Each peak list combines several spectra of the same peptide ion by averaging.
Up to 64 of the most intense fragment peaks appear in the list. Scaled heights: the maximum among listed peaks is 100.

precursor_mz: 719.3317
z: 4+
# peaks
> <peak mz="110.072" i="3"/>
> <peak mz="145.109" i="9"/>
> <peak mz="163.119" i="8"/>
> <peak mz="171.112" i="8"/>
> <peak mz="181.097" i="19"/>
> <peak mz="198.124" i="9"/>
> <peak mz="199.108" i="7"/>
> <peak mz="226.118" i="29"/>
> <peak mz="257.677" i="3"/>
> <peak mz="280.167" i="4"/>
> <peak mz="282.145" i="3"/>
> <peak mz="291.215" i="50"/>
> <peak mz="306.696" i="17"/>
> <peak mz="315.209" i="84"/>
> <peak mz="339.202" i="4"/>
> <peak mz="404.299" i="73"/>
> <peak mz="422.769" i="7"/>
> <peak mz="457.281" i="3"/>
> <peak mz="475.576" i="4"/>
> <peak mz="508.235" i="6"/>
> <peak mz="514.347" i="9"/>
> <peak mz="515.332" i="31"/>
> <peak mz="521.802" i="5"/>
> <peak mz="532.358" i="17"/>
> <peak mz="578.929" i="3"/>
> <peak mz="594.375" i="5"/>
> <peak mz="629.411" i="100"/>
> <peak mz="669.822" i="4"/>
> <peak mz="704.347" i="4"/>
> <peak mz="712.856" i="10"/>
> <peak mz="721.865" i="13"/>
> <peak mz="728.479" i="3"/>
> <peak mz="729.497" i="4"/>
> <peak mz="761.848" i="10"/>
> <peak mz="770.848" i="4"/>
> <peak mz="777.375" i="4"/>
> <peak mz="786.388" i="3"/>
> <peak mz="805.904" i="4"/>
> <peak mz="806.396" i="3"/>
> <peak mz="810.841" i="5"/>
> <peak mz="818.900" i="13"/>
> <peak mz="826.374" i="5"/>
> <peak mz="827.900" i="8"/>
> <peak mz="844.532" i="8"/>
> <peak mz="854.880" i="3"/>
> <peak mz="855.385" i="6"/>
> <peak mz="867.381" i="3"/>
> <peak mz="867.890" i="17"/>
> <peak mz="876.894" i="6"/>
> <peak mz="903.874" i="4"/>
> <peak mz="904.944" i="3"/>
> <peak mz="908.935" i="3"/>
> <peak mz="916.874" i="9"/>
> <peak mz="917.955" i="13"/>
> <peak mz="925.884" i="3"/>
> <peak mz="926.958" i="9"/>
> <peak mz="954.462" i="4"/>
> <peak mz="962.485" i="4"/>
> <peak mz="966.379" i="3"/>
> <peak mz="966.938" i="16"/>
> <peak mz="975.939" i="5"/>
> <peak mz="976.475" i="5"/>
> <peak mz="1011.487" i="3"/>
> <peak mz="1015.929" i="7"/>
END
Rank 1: [iTRAQ4plex]-RK[iTRAQ4plex]RDS[Phospho]ES[Phospho]ESDET[Phospho]PTVPQLK[iTRAQ4plex] (low); or [iTRAQ4plex]-RK[iTRAQ4plex]RDS[Phospho]ES[Phospho]ES[Phospho]DETPTVPQLK[iTRAQ4plex] (very low); or [iTRAQ4plex]-RK[iTRAQ4plex]RDS[Phospho]ESES[Phospho]DET[Phospho]PTVPQLK[iTRAQ4plex] (very low)
Too few site-determining ions to place the modification firmly.
Source protein: H/ACA ribonucleoprotein complex subunit DKC1 (Dkc1, Q9ESX5); Residues: 447-465
Peak labels (best match): 291.215 (y(1) +K[iTRAQ4plex]), 404.299 (y(2) +L), 532.358 (y(3) +Q), 629.411 (y(4) +P), 315.209 (y(4) 2+), 728.479 (y(5) +V), 844.532 (b(4)), 422.769 (b(4) 2+), 514.347 (y(3)-H2O), 515.332 (y(3)-NH3), 306.696 (y(4)-NH3 2+), 457.281 (b(5)-H3PO4 2+), 521.802 (b(6)-H3PO4 2+), 669.822 (b(8)-H3PO4 2+), 770.848 (b(10)-H3PO4 2+), 810.841 (b(10)-H2O 2+), 925.884 (b(12)-H3PO4 2+), 171.112 (internal-PT-CO), 181.097 (internal-PT-H2O), 198.124 (internal-PQ-CO), 199.108 (internal-PT), 226.118 (internal-PQ), 339.202 (internal-PQL), 145.109 (cleaved tag)

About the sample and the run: The sample derives from Mus musculus. Fragmentation: HCD.